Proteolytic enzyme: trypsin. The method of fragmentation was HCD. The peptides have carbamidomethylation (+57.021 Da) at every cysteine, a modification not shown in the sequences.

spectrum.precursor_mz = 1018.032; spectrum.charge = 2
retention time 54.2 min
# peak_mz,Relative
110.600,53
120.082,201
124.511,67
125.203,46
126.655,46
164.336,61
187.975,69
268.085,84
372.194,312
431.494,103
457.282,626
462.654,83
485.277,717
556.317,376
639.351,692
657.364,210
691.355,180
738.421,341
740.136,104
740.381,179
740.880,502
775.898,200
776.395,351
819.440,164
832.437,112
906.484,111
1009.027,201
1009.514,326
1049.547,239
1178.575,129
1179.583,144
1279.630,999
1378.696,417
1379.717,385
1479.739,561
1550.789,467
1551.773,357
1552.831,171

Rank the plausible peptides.
(pyro)-QLFIATVTETEKQWTTR
Reliability: 99%

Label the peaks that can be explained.
1279.630 y10, 485.277 b4, 639.351 b6-H2O, 457.282 a4, 1479.739 y12, 1550.789 y13, 1378.696 y11, 556.317 b5, 776.395 y13 2+ isotope, 738.421 b7-H2O, 1009.514 precursor-NH3 2+, 372.194 b3, 1049.547 y8, 657.364 b6, 120.082 imm. F, 1009.027 precursor-H2O 2+, 775.898 y13 2+, 691.355 y5, 740.381 y12 2+, 819.440 y6, 1179.583 y9 isotope, 1178.575 y9, 832.437 y14 2+

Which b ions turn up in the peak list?
b3, b4, b5 and b6.

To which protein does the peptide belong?
Zinc-regulated GTPase metalloprotein activator 1A (ZNG1A, Q9BRT8), residues 371 to 387.